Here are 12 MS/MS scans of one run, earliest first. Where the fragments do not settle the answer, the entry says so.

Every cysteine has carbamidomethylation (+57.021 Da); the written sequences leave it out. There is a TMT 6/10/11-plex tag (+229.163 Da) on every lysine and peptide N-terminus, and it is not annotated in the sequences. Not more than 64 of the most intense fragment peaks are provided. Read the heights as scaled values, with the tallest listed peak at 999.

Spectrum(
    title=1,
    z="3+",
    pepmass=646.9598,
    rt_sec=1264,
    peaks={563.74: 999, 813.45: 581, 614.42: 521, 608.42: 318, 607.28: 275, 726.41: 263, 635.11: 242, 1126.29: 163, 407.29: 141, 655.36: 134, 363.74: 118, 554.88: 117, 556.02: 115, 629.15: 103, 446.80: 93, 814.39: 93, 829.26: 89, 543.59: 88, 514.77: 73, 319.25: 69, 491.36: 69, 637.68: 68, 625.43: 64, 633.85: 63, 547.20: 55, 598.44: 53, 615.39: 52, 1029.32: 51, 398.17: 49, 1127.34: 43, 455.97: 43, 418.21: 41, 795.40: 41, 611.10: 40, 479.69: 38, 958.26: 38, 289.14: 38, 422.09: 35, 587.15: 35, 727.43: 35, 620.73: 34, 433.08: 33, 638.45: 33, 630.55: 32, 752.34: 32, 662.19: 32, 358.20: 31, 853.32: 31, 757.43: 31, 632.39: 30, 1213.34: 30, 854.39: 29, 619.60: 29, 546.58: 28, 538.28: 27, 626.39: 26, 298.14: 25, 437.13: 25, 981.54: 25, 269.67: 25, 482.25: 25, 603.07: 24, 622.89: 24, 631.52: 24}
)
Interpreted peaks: 289.14 is y2, 418.21 is y3, 547.20 is y4, 662.19 is y5, 829.26 is y6, 958.26 is y7, 479.69 is y7 2+, 1029.32 is y8, 1126.29 is y9, 563.74 is y9 2+, 1213.34 is y10, 607.28 is y10 2+, 358.20 is b1, 655.36 is b4, 726.41 is b5, 363.74 is b5 2+, 813.45 is b6, 407.29 is b6 2+, 981.54 is b8, 491.36 is b8 2+, 514.77 is y9-H3PO4 2+, 554.88 is y9-H2O 2+, 538.28 is b3-H2O, 795.40 is b6-H2O, 446.80 is b7-H2O 2+, 482.25 is b8-H2O 2+, 752.34 is b12-H2O 2+, 614.42 is prec-H3PO4 3+, 727.43 is b5 isotope, 814.39 is b6 isotope, 1127.34 is y9 isotope
Ranked matches:
1. QPTVASPAES[+79.9663]DEENR (prob. 0.98)
Mass error: +0.3 ppm; Order taken from the database: P2-V4, N14-R15

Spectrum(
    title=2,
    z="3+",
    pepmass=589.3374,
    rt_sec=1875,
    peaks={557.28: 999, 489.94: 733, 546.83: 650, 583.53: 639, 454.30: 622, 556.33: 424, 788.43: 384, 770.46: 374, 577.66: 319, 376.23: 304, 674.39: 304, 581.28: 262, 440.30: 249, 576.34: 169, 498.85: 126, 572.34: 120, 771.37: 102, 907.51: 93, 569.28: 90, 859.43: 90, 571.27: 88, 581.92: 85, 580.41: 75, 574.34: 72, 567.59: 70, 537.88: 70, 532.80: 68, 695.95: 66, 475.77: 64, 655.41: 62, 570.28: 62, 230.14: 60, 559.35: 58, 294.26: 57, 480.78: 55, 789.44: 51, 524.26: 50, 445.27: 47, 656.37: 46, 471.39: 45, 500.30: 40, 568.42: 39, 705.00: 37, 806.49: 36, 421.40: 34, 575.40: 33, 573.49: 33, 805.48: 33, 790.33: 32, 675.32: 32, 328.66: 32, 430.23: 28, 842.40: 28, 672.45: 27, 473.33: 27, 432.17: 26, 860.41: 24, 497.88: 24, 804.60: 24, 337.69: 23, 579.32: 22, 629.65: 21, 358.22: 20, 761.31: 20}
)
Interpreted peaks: 376.23 is y1, 674.39 is y4, 788.43 is y5, 859.43 is y6, 430.23 is y6 2+, 498.85 is y7 2+, 705.00 is y11 2+, 471.39 is b2, 655.41 is b4, 770.46 is b5, 907.51 is b6, 454.30 is b6 2+, 489.94 is b7 2+, 546.83 is b8 2+, 569.28 is y3-H2O, 581.28 is b9-H2O 2+, 556.33 is y8 2+ or a3, 583.53 is prec-H2O 3+, 675.32 is y4 isotope, 789.44 is y5 isotope, 860.41 is y6 isotope
Ranked matches:
1. QLLADHANSPNK (prob. 0.99)
Mass error: +0.9 ppm; Order taken from the database: L3-A4, S9-N11

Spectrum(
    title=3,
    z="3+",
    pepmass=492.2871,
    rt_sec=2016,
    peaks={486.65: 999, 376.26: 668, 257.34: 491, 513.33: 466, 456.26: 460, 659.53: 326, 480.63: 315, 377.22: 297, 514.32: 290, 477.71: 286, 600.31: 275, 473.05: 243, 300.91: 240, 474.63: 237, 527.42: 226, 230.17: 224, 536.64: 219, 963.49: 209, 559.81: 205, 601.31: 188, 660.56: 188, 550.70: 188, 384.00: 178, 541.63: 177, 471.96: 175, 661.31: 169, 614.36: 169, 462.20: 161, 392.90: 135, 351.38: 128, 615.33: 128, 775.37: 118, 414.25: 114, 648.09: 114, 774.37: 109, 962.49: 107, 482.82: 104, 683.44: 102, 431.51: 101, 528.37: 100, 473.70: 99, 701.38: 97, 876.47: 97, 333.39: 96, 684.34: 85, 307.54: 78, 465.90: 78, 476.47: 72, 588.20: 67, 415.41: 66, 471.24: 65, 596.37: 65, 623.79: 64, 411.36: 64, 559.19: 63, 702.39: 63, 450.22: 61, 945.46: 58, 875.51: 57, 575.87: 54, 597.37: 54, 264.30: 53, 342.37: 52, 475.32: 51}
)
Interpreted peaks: 376.26 is y1, 513.33 is y2, 257.34 is y2 2+, 600.31 is y3, 300.91 is y3 2+, 701.38 is y4, 351.38 is y4 2+, 431.51 is y5 2+, 474.63 is y6 2+, 414.25 is b2, 527.42 is b3, 614.36 is b4, 774.37 is b5, 875.51 is b6, 962.49 is b7, 342.37 is y4-H2O 2+, 465.90 is y6-H2O 2+, 596.37 is b4-H2O, 486.65 is prec-H2O 3+, 528.37 is b3 isotope
Ranked matches:
1. ALLSCTSHK (prob. 0.99)
Mass error: +1.0 ppm; Order taken from the database: A1-L2

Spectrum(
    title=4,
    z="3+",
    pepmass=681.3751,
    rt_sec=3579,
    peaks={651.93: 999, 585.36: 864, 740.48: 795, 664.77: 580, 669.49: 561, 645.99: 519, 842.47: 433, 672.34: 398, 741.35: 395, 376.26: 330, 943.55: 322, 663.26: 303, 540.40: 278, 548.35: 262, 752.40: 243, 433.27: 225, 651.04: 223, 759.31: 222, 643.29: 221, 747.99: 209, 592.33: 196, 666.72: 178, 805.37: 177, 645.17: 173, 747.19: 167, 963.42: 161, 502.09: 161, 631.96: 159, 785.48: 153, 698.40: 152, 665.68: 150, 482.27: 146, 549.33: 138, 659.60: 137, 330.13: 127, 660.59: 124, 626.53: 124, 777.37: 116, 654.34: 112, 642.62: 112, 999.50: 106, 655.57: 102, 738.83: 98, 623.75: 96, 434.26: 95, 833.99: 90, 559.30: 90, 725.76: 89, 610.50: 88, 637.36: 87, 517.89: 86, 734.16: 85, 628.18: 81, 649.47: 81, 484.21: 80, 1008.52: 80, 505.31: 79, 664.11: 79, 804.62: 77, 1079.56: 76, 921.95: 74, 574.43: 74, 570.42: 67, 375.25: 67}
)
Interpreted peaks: 376.26 is y1, 505.31 is y2, 592.33 is y3, 752.40 is y4, 963.42 is y7, 482.27 is y7 2+, 517.89 is y8 2+, 651.93 is y11 2+, 570.42 is b3, 669.49 is b4, 740.48 is b5, 1008.52 is b8, 1079.56 is b9, 540.40 is b9 2+, 610.50 is b11 2+, 645.99 is b12 2+, 574.43 is y3-H2O, 805.37 is y5-H2O, 330.13 is a1, 833.99 is b15 2+ or y15-H2O 2+, 741.35 is b5 isotope
Ranked matches:
1. QVLVAPGNAGT[-18.0106]ACSEK (prob. 0.85)
Mass error: +0.1 ppm; Order taken from the database: Q1-L3, P6-N8, G10-T11

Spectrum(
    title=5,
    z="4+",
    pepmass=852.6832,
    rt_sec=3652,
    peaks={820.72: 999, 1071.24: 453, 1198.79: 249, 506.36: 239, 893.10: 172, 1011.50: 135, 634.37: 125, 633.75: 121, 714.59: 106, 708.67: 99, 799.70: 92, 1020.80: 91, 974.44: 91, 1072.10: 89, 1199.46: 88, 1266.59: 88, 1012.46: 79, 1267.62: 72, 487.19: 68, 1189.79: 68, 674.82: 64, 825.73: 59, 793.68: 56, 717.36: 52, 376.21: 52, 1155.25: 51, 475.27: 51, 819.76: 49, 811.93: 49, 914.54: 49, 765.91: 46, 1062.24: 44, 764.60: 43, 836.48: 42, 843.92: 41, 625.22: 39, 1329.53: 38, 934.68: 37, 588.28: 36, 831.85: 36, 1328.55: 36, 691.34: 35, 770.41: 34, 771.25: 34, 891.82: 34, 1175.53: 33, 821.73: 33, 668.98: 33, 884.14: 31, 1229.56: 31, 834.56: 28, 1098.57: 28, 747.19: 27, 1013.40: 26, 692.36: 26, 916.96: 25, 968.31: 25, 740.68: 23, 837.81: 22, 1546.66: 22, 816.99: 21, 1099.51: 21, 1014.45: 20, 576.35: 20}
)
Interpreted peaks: 487.19 is y4, 588.28 is y5, 914.54 is y9, 1011.50 is y10, 506.36 is y10 2+, 1098.57 is y11, 1266.59 is y13, 633.75 is y13 2+, 811.93 is y17 2+, 717.36 is b5, 893.10 is b16 2+, 1020.80 is b19 2+, 1071.24 is b20 2+, 1155.25 is b22 2+, 1198.79 is b23 2+, 974.44 is y21-NH3 2+ or y21-H2O 2+, 1012.46 is y10 isotope, 1099.51 is y11 isotope, 1267.62 is y13 isotope
Ranked matches:
1. VESGDPSLHPPPSPGTPSATPASPPASATPSQR as its M+1 isotope (prob. 0.90)
Order taken from the database: V1-D5, P6-T16, P17-A19, P21-A22, P25-A28, P30-R33

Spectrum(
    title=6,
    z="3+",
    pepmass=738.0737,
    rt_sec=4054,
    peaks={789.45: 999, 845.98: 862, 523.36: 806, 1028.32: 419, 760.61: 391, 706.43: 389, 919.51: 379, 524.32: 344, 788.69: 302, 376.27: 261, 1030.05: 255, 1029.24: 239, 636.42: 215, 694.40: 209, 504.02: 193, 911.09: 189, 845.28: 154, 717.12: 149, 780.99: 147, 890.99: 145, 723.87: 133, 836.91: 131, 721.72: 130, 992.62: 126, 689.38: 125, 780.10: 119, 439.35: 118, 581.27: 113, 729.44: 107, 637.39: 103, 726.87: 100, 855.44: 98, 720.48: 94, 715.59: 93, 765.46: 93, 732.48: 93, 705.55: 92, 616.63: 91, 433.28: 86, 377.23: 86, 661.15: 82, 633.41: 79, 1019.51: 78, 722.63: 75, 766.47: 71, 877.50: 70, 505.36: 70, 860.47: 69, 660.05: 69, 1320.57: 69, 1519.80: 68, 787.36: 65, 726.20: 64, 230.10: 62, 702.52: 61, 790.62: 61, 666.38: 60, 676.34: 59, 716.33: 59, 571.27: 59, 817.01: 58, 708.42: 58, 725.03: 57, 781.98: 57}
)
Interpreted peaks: 376.27 is y1, 433.28 is y2, 633.41 is y4, 721.72 is y13 2+, 661.15 is b11 2+, 729.44 is y5-NH3, 523.36 is b3-H2O, 780.99 is b14-H2O 2+, 377.23 is y1 isotope, 524.32 is b3-H2O isotope
Ranked matches:
1. HSSDIIVGPEGGSLEAGK as its M+1 isotope (prob. 0.30)
2. VGEVTYVELLMDAEGK as its M+1 isotope (prob. 0.10)
Another sequence also explains some of the peaks.

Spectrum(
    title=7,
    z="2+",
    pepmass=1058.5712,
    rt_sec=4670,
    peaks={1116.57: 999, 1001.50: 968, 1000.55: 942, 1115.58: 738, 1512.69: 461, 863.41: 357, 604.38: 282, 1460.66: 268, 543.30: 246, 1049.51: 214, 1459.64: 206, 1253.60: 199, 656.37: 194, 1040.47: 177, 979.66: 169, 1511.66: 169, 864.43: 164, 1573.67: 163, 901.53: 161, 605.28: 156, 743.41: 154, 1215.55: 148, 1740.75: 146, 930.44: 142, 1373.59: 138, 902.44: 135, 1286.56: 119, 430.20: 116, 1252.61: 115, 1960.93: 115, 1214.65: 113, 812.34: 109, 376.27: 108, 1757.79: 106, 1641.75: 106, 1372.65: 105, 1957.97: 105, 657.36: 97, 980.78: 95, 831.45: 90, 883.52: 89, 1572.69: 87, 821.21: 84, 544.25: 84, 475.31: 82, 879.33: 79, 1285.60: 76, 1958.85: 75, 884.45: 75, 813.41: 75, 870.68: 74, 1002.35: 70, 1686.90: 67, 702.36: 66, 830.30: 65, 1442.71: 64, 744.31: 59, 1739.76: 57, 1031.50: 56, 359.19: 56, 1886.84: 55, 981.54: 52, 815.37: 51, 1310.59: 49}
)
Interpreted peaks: 376.27 is y1, 475.31 is y2, 604.38 is y3, 863.41 is y6, 1214.65 is y9, 1285.60 is y10, 1372.65 is y11, 1459.64 is y12, 1572.69 is y13, 430.20 is b2, 543.30 is b3, 656.37 is b4, 743.41 is b5, 830.30 is b6, 901.53 is b7, 1252.61 is b10, 1511.66 is b13, 1739.76 is b15, 702.36 is y4-NH3, 1442.71 is y12-NH3, 812.34 is b6-H2O, 883.52 is b7-H2O, 1000.55 is b8 or y7, 1115.58 is y8 or b9, 544.25 is b3 isotope, 657.36 is b4 isotope, 744.31 is b5 isotope, 864.43 is y6 isotope
Ranked matches:
1. EALLSSAVDHGSDEVK as its M+1 isotope (prob. 0.99)
Order taken from the database: E1-A2, V8-H10, G11-D13

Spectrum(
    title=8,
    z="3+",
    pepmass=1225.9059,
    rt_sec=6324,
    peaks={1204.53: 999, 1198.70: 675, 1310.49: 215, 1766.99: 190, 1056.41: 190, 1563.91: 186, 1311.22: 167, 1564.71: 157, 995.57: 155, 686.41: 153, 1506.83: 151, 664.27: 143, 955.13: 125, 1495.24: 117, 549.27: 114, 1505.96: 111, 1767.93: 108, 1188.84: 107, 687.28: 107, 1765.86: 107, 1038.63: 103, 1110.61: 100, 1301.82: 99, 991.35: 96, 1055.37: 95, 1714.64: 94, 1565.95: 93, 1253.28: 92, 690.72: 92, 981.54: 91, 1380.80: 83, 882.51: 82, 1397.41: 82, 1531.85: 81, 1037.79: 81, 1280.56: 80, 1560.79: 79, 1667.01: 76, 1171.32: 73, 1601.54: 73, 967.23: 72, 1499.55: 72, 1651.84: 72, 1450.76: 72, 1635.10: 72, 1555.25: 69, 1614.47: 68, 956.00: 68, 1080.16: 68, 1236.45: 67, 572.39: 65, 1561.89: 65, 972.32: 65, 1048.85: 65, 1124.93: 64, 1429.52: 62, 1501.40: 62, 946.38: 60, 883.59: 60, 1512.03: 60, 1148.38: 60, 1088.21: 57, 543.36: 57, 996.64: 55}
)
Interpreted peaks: 549.27 is y4, 664.27 is y5, 1055.37 is y8, 1499.55 is y12, 1714.64 is y14, 955.13 is y16 2+, 1397.41 is y25 2+, 1495.24 is y27 2+, 572.39 is b3, 686.41 is b4, 882.51 is b6, 995.57 is b7, 1110.61 is b8, 1380.80 is b11, 1651.84 is b14, 1766.99 is b15, 1188.84 is b21 2+, 1253.28 is b22 2+, 1310.49 is b23 2+, 1563.91 is b27 2+, 1614.47 is b28 2+, 1301.82 is b23-H2O 2+, 996.64 is b7 isotope, 1767.93 is b15 isotope
Ranked matches:
1. ITQNPVIN[+0.9840]GNVALSDGHNTAEEDM[+15.9949]EDDTSWR as its M+1 isotope (prob. 0.55)
2. ITQNPVINGNVALSDGHNTAEEDM[+15.9949]EDDTSWR as its M+2 isotope (prob. 0.25)
The 1 Da shift has two readings: isotope or deamidation.

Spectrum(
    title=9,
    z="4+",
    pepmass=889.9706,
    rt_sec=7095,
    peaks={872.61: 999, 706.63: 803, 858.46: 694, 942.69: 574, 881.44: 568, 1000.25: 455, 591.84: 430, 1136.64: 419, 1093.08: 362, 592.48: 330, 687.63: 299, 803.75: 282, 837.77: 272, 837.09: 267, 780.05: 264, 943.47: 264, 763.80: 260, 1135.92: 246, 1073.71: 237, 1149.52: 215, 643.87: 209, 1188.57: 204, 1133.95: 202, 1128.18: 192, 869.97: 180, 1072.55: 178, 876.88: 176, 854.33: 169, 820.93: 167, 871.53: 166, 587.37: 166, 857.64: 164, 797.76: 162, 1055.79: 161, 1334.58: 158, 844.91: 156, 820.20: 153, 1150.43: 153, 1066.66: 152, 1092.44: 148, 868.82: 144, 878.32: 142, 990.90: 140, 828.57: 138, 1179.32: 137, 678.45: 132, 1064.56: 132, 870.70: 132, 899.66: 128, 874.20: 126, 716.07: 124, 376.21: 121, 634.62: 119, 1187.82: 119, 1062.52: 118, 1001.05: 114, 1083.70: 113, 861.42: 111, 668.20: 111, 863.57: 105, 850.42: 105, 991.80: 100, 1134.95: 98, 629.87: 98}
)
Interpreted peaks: 376.21 is y1, 587.37 is y3, 1083.70 is y7, 591.84 is y8 2+, 706.63 is y11 2+, 942.69 is y16 2+, 1000.25 is y17 2+, 1092.44 is y19 2+, 803.75 is y21 3+, 1072.55 is y30 3+, 861.42 is b6, 1062.52 is b9, 1149.52 is b10, 643.87 is b11 2+, 687.63 is b12 2+, 716.07 is b13 2+, 780.05 is b14 2+, 837.09 is b15 2+, 1073.71 is b20 2+, 899.66 is y15 2+ or y25 3+, 1064.56 is y18 2+ or b20-H2O 2+, 1150.43 is b10 isotope
Ranked matches:
1. IGVFNTSGGSHSGQNSGTLN[+0.9840]GGDVINLRPNK (prob. 0.90)
Mass error: +2.7 ppm; Order taken from the database: G2-T6, S7-G9, S16-N20, G21-D23, I25-R28, P29-N30

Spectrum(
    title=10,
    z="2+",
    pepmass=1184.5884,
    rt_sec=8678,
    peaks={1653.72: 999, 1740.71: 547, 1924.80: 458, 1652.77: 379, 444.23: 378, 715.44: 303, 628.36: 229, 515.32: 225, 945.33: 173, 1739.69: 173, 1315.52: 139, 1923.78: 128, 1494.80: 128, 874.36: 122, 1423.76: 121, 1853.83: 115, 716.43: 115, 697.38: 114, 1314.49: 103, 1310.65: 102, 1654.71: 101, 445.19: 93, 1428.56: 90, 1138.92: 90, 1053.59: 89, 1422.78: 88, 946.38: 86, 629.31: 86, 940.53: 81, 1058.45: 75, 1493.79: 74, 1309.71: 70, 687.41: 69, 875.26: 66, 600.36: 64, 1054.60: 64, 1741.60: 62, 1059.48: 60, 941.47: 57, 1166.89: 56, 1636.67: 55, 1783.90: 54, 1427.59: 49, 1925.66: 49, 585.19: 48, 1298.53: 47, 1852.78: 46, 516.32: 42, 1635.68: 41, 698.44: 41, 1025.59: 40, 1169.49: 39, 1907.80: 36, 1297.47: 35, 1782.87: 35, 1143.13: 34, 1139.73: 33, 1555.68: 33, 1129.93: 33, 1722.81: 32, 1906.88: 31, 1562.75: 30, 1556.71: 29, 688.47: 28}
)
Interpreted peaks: 585.19 is y4, 874.36 is y6, 945.33 is y7, 1058.45 is y8, 1314.49 is y10, 1427.59 is y11, 1555.68 is y12, 1652.77 is y13, 1739.69 is y14, 1852.78 is y15, 1923.78 is y16, 444.23 is b2, 515.32 is b3, 628.36 is b4, 715.44 is b5, 940.53 is b7, 1053.59 is b8, 1309.71 is b10, 1422.78 is b11, 1493.79 is b12, 1653.72 is b13, 1782.87 is b14, 1169.49 is y9-NH3, 1297.47 is y10-NH3, 1635.68 is y13-NH3, 1722.81 is y14-NH3, 1906.88 is y16-NH3, 697.38 is b5-H2O, 600.36 is a4, 687.41 is a5, 1025.59 is a8, 445.19 is b2 isotope, 516.32 is b3 isotope, 629.31 is b4 isotope, 698.44 is b5-H2O isotope, 716.43 is b5 isotope, 875.26 is y6 isotope, 941.47 is b7 isotope, 946.38 is y7 isotope, 1054.60 is b8 isotope, 1059.48 is y8 isotope, 1556.71 is y12 isotope, 1654.71 is b13 isotope, 1907.80 is y16-NH3 isotope
Ranked matches:
1. VDALSPQLQQLACECYSR as its M+1 isotope (prob. 0.95)
Order taken from the database: V1-D2, C15-R18

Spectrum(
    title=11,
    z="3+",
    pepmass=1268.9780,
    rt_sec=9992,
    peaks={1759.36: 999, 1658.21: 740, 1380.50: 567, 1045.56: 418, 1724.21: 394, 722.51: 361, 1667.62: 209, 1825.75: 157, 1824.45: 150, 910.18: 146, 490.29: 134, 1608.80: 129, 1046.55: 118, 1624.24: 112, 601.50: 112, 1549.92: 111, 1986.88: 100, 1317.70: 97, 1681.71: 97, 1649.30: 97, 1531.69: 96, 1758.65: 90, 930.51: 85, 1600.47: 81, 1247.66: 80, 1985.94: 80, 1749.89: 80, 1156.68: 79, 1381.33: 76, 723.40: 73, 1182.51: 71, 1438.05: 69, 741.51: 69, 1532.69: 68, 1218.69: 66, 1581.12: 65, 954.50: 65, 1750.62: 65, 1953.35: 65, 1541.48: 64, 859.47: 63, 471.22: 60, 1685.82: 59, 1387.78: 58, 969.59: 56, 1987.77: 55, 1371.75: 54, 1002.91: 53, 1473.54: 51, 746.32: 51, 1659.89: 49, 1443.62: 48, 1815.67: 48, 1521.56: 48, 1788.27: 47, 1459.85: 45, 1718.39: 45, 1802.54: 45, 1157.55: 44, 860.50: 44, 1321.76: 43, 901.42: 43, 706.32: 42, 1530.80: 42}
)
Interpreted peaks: 490.29 is y4, 706.32 is y6, 601.50 is y10 2+, 1443.62 is y12, 722.51 is y12 2+, 910.18 is y15 2+, 1002.91 is y17 2+, 1438.05 is y26 2+, 1473.54 is y27 2+, 1624.24 is y30 2+, 1667.62 is y31 2+, 1724.21 is y32 2+, 471.22 is b2, 746.32 is b5, 859.47 is b6, 930.51 is b7, 1387.78 is b12, 1685.82 is b15, 1658.21 is b29 2+, 1759.36 is b31 2+, 1649.30 is b29-H2O 2+, 1045.56 is b8 or y9, 1380.50 is y25 2+ or b24 2+, 860.50 is b6 isotope
Ranked matches:
1. QISSTLADTAVAAQVN[+0.9840]GEPYDLERPLETDSDLR (prob. 0.60)
2. QISSTLADTAVAAQVNGEPYDLERPLETDSDLR as its M+1 isotope (prob. 0.25)
The 1 Da shift has two readings: isotope or deamidation.

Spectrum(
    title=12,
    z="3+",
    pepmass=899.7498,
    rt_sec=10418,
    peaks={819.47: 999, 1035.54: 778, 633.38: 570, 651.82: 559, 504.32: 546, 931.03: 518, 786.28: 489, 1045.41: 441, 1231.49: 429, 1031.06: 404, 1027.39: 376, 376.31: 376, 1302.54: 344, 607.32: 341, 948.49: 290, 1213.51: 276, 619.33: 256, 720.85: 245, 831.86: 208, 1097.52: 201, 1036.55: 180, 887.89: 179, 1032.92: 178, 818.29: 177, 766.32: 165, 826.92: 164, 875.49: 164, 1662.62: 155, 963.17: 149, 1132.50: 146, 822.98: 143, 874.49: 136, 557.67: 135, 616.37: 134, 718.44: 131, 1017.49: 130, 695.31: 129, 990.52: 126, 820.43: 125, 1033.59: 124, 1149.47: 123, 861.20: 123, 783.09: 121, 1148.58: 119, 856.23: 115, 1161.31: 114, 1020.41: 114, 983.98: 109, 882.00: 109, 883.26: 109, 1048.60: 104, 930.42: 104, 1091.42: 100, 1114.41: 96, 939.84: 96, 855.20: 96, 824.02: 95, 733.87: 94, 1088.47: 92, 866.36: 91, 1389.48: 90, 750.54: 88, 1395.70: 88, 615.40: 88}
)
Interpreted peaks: 376.31 is y1, 504.32 is y2, 633.38 is y3, 819.47 is y4, 948.49 is y5, 1035.54 is y6, 1148.58 is y7, 1395.70 is y9, 733.87 is y10 2+, 1045.41 is b7, 1132.50 is b8, 1231.49 is b9, 1302.54 is b10, 651.82 is b10 2+, 1389.48 is b11, 695.31 is b11 2+, 1662.62 is b13, 831.86 is b13 2+, 875.49 is b14 2+, 939.84 is b15 2+, 1032.92 is b16 2+, 1097.52 is b17 2+, 615.40 is y3-H2O, 874.49 is y13-H2O 2+, 1027.39 is b7-H2O, 1114.41 is b8-H2O, 1213.51 is b9-H2O, 607.32 is b9-H2O 2+, 766.32 is b12-H2O 2+, 783.09 is b13-H3PO4 2+, 822.98 is b13-H2O 2+, 866.36 is b14-H2O 2+, 931.03 is b15-H2O 2+, 983.98 is b16-H3PO4 2+, 1048.60 is b17-H3PO4 2+, 1088.47 is b17-H2O 2+, 616.37 is b9 2+ or y3-NH3, 1017.49 is y6-H2O or a7, 820.43 is y4 isotope, 1036.55 is y6 isotope
Ranked matches:
1. SNS[+79.9663]CSSISVASCISEWEQK (prob. 0.40)
2. SNSCS[+79.9663]SISVASCISEWEQK (prob. 0.35)
3. SNSCSS[+79.9663]ISVASCISEWEQK (prob. 0.10)
4. S[+79.9663]NSCSSISVASCISEWEQK (prob. 0.10)
The peaks do not settle the modification site.

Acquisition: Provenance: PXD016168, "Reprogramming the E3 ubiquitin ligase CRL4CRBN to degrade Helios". The sample is from Homo sapiens. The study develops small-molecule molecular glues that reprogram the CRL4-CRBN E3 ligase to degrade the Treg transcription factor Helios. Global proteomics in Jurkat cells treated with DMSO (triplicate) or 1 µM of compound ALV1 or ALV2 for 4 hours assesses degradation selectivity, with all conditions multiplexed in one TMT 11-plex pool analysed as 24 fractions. Experimental condition: run type: fraction series; strain: Jurkat; material: cells; health: T-cell acute lymphoblastic leukemia cell line; time: 4 hours; tmt channels: vehicle (DMSO) x3, ALV1 1 µM, ALV2 1 µM; fraction: 5. Cleavage enzyme: trypsin. Instrument = Orbitrap Fusion Lumos; fragmentation = CID. Low-resolution MS/MS; allow 0.5 m/z on fragment masses.